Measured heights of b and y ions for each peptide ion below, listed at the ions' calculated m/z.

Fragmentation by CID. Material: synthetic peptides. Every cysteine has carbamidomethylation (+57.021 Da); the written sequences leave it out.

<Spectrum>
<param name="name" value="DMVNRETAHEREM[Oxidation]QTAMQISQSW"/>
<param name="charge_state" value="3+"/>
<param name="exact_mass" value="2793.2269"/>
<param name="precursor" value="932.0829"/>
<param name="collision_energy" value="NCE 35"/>
<masses>292.13 346.14 373.17 420.19 459.21 460.19 507.22 592.26 616.29 620.30 670.31 734.83 745.33 748.36 806.37 808.35 846.38 870.89 872.38 879.40 917.41 939.42 950.44 958.42 1023.94 1051.49 1054.47 1087.97 1089.98 1168.03 1179.55 1183.52 1188.03 1274.59 1326.58 1339.62 1455.62 1468.66 1611.73 1615.70 1740.77 1743.75</masses>
<heights>12.1 0.4 0.7 4.2 1.5 1.4 11.1 3.0 1.7 6.3 6.7 6.6 4.5 11.3 1.1 12.3 5.6 6.6 14.4 10.0 9.2 1.5 30.5 20.9 66.8 1.5 3.3 100.0 9.4 1.5 34.9 3.1 39.5 1.4 1.4 0.6 0.7 0.2 0.9 0.1 0.6 0.3</heights>
<assignment>"y2" "b3" "b6^2+" "y3" "b8^2+" "b4" "y4" "b10^2+" "b5" "y5" "b11^2+" "b12^2+" "b6" "y6" "y13^2+" "b13^2+" "b7" "y14^2+" "b14^2+" "y7" "b8" "y15^2+" "y8" "b16^2+" "b17^2+" "y9" "b9" "b18^2+" "y18^2+" "y19^2+" "y10" "b10" "b20^2+" "y21^2+" "y11" "b11" "y12" "b12" "y13" "b13" "y14" "b14"</assignment>
</Spectrum>

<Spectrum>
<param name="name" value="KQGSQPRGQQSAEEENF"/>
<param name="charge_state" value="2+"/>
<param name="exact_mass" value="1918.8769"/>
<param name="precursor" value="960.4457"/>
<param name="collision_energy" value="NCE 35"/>
<masses>280.13 314.18 401.21 409.17 420.23 484.26 529.27 538.21 548.29 591.80 626.33 627.32 647.79 667.26 691.84 696.31 738.29 756.36 760.34 782.43 803.86 820.88 825.33 832.37 839.45 877.91 896.40 953.38 967.51 1081.44 1095.57 1138.46 1182.60 1253.63 1294.57 1382.68 1391.62 1511.72 1519.68 1606.71 1640.76 1663.73 1791.79</masses>
<heights>0.7 0.2 1.9 1.5 0.5 1.7 7.0 2.6 1.8 1.6 1.4 6.7 0.7 1.5 23.5 2.8 5.3 47.0 0.4 11.4 2.5 67.5 3.6 1.3 9.0 100.0 23.0 1.6 9.0 0.9 20.2 2.5 5.6 17.3 1.1 15.1 37.6 2.8 4.2 3.2 1.8 25.7 1.7</heights>
<assignment>"y2" "b3" "b4" "y3" "b8^2+" "b9^2+" "b5" "y4" "b10^2+" "b11^2+" "b6" "b12^2+" "y11^2+" "y5" "b13^2+" "y12^2+" "y6" "b14^2+" "y13^2+" "b7" "y14^2+" "b15^2+" "y7" "y15^2+" "b8" "b16^2+" "y16^2+" "y8" "b9" "y9" "b10" "y10" "b11" "b12" "y11" "b13" "y12" "b14" "y13" "y14" "b15" "y15" "y16"</assignment>
</Spectrum>

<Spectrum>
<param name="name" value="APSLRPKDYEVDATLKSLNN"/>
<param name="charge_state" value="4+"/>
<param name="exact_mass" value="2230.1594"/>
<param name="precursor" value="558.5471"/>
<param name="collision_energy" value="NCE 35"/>
<masses>169.10 247.10 256.13 263.16 288.16 289.17 311.69 343.52 344.70 360.19 369.21 375.73 386.54 395.23 430.75 433.25 447.22 488.26 514.78 515.26 525.31 537.79 569.62 575.31 579.30 595.66 602.31 621.66 624.67 628.84 659.35 686.35 688.36 688.40 720.71 721.87 741.36 750.46 772.39 789.45 805.41 828.93 853.93 860.48 865.49 892.98 936.50 975.51 988.53 993.04 1028.55 1074.58 1080.57</masses>
<heights>2.2 13.2 0.7 0.8 0.9 0.4 0.8 1.9 14.7 1.8 1.7 1.9 8.4 17.2 9.3 3.5 10.3 4.2 7.2 97.7 31.4 15.1 0.8 74.0 16.1 8.7 5.1 3.0 6.6 27.1 3.7 63.8 75.2 75.2 7.5 100.0 1.7 4.6 67.3 14.1 0.5 24.8 0.7 3.0 0.9 3.0 1.6 1.7 0.1 0.9 0.2 0.3 0.1</heights>
<assignment>"b2" "y2" "b3" "b5^2+" "y5^2+" "b8^3+" "b6^2+" "b9^3+" "y6^2+" "y3" "b4" "b7^2+" "b10^3+" "y7^2+" "y8^2+" "b8^2+" "y4" "y9^2+" "b9^2+" "b14^3+" "b5" "y10^2+" "y15^3+" "y5" "b10^2+" "b16^3+" "y11^2+" "y16^3+" "b17^3+" "b11^2+" "y17^3+" "b12^2+" "y18^3+" "y6" "y19^3+" "b13^2+" "y13^2+" "b7" "b14^2+" "y7" "y14^2+" "b15^2+" "y15^2+" "y8" "b8" "b16^2+" "b17^2+" "y9" "y17^2+" "b18^2+" "b9" "y10" "y19^2+"</assignment>
</Spectrum>

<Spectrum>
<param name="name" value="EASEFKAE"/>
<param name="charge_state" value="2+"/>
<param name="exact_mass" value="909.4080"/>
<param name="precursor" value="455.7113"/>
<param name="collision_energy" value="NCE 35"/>
<masses>148.06 201.09 219.10 288.12 312.16 346.67 347.19 355.67 382.18 391.19 417.16 494.26 564.23 623.30 692.33 710.34 763.36 781.37</masses>
<heights>13.6 5.8 18.4 1.0 1.2 4.8 100.0 22.7 4.6 0.7 3.0 76.1 1.4 9.0 2.6 15.0 3.1 0.2</heights>
<assignment>"y1" "b2" "y2" "b3" "y5^2+" "b6^2+" "y3" "y6^2+" "b7^2+" "y7^2+" "b4" "y4" "b5" "y5" "b6" "y6" "b7" "y7"</assignment>
</Spectrum>

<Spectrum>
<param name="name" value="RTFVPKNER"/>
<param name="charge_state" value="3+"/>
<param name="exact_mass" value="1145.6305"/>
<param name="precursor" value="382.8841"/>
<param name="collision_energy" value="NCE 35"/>
<masses>175.12 203.12 209.61 252.65 258.16 273.65 301.18 304.16 322.18 365.22 371.71 405.22 418.20 422.25 445.25 486.77 495.77 504.29 546.30 601.35 643.35 729.44 742.42 889.49 990.54</masses>
<heights>9.2 0.1 0.6 0.5 1.3 1.2 0.7 4.0 100.0 1.4 4.4 44.1 47.8 1.6 1.0 4.2 4.3 82.1 16.4 0.4 34.6 1.5 0.2 0.3 0.1</heights>
<assignment>"y1" "b3^2+" "y3^2+" "b4^2+" "b2" "y4^2+" "b5^2+" "y2" "y5^2+" "b6^2+" "y6^2+" "b3" "y3" "b7^2+" "y7^2+" "b8^2+" "y8^2+" "b4" "y4" "b5" "y5" "b6" "y6" "y7" "y8"</assignment>
</Spectrum>

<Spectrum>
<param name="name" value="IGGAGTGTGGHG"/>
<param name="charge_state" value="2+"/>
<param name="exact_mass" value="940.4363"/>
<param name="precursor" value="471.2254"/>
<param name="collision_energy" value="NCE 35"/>
<masses>171.11 213.10 228.13 243.11 270.12 299.17 322.14 327.14 356.19 386.17 414.68 428.19 433.71 457.24 485.21 514.26 586.26 615.31 643.28 672.33 714.32 729.35 771.34 828.36</masses>
<heights>40.8 6.7 13.6 2.6 8.0 21.1 1.5 45.7 36.8 13.8 21.0 14.4 100.0 58.9 8.7 4.2 9.8 24.6 4.5 8.9 8.3 9.8 33.8 1.7</heights>
<assignment>"b2" "y2" "b3" "y6^2+" "y3" "b4" "y8^2+" "y4" "b5" "y10^2+" "y11^2+" "y5" "b11^2+" "b6" "y6" "b7" "y7" "b8" "y8" "b9" "y9" "b10" "y10" "y11"</assignment>
</Spectrum>

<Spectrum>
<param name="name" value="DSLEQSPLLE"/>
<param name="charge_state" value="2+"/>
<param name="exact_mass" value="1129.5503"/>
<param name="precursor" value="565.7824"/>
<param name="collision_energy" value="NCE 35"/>
<masses>203.07 261.14 316.15 374.23 445.19 471.28 558.31 573.25 660.28 686.37 757.34 815.41 870.42 928.50 983.50 1015.53</masses>
<heights>0.7 21.7 5.4 4.7 27.4 49.8 40.4 60.1 45.3 21.7 2.3 10.0 36.7 1.8 100.0 0.2</heights>
<assignment>"b2" "y2" "b3" "y3" "b4" "y4" "y5" "b5" "b6" "y6" "b7" "y7" "b8" "y8" "b9" "y9"</assignment>
</Spectrum>

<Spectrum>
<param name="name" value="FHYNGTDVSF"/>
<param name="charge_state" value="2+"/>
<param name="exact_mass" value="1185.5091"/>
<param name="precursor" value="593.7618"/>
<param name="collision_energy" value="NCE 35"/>
<masses>166.09 253.12 285.13 310.13 352.19 360.66 418.17 448.20 467.21 467.71 511.22 520.23 562.24 568.26 619.26 625.28 720.31 739.33 835.34 902.39 934.41 1021.44 1039.45</masses>
<heights>0.6 58.7 2.7 0.1 3.6 0.1 1.2 3.1 4.1 14.2 47.2 0.4 7.2 1.2 1.5 2.2 9.8 2.5 14.1 2.4 100.0 42.6 0.5</heights>
<assignment>"y1" "y2" "b2" "b5^2+" "y3" "b6^2+" "b7^2+" "b3" "y4" "b8^2+" "b9^2+" "y9^2+" "b4" "y5" "b5" "y6" "b6" "y7" "b7" "y8" "b8" "b9" "y9"</assignment>
</Spectrum>

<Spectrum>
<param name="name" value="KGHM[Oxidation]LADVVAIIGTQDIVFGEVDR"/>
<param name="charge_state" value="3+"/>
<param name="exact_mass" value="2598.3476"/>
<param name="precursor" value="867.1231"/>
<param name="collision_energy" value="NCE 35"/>
<masses>288.14 290.15 292.15 323.18 385.19 389.21 411.21 470.22 484.26 518.26 519.77 525.27 575.28 576.32 583.30 589.30 632.86 654.34 661.37 668.33 711.89 722.35 724.87 769.37 775.92 816.93 821.42 833.44 889.98 916.00 934.50 939.51 967.50 973.52 1013.05 1038.54 1041.56 1049.53 1065.58 1106.08 1151.62 1155.61 1177.58 1207.62 1213.13 1236.13 1264.71 1278.63 1321.73 1335.65 1422.78 1448.74 1550.84 1561.82 1632.86</masses>
<heights>4.2 6.2 0.4 0.7 4.5 14.4 3.0 3.9 4.7 21.1 28.5 3.2 68.0 55.6 4.9 6.6 33.8 6.1 21.1 8.2 21.2 94.6 10.2 13.7 22.6 17.8 55.7 49.1 85.0 10.2 17.7 85.6 4.6 8.2 100.0 17.5 64.1 23.6 4.4 67.9 15.0 57.0 13.6 5.6 11.7 9.7 15.0 14.1 2.1 22.0 1.2 3.6 0.3 0.3 0.5</heights>
<assignment>"y5^2+" "y2" "b5^2+" "b3" "b7^2+" "y3" "y7^2+" "b4" "b9^2+" "y4" "b10^2+" "y9^2+" "y5" "b11^2+" "b5" "y10^2+" "b12^2+" "b6" "b13^2+" "y12^2+" "b14^2+" "y6" "y13^2+" "b7" "b15^2+" "y15^2+" "y7" "b16^2+" "b17^2+" "y17^2+" "y8" "b18^2+" "b9" "y18^2+" "b19^2+" "b10" "b20^2+" "y9" "y20^2+" "b21^2+" "b11" "b22^2+" "y10" "y22^2+" "b23^2+" "y23^2+" "b12" "y11" "b13" "y12" "b14" "y13" "b15" "y14" "y15"</assignment>
</Spectrum>

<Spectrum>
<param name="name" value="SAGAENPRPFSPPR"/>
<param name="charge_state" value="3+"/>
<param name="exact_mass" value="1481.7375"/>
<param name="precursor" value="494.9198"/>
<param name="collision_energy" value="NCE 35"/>
<masses>159.08 175.12 185.12 216.10 272.17 287.14 302.17 350.69 369.22 392.19 416.18 440.72 456.26 477.27 514.25 530.22 534.29 557.77 598.81 603.32 606.29 627.27 634.33 654.82 662.84 698.36 700.38 783.37 856.48</masses>
<heights>4.6 0.2 1.1 1.5 0.1 1.9 0.1 3.9 0.7 3.3 1.4 0.5 0.9 11.3 0.3 0.8 9.7 0.1 10.2 0.5 0.3 0.3 6.1 0.4 100.0 0.8 3.3 1.3 0.1</heights>
<assignment>"b2" "y1" "y3^2+" "b3" "y2" "b4" "y5^2+" "y6^2+" "y3" "b8^2+" "b5" "b9^2+" "y4" "y8^2+" "b10^2+" "b6" "y9^2+" "b11^2+" "y10^2+" "y5" "b12^2+" "b7" "y11^2+" "b13^2+" "y12^2+" "y13^2+" "y6" "b8" "y7"</assignment>
</Spectrum>

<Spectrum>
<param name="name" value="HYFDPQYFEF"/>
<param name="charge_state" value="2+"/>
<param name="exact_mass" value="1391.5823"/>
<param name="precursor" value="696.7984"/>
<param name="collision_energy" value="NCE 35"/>
<masses>295.13 301.13 442.20 448.20 476.20 549.74 563.22 605.26 614.26 660.28 733.32 788.34 830.37 945.40 951.40 1092.47 1098.47 1227.51</masses>
<heights>6.8 0.6 14.2 0.9 10.3 22.0 12.4 31.6 100.0 9.4 4.0 14.5 7.3 2.0 41.2 0.3 21.3 9.4</heights>
<assignment>"y2" "b2" "y3" "b3" "b7^2+" "b8^2+" "b4" "y4" "b9^2+" "b5" "y5" "b6" "y6" "y7" "b7" "y8" "b8" "b9"</assignment>
</Spectrum>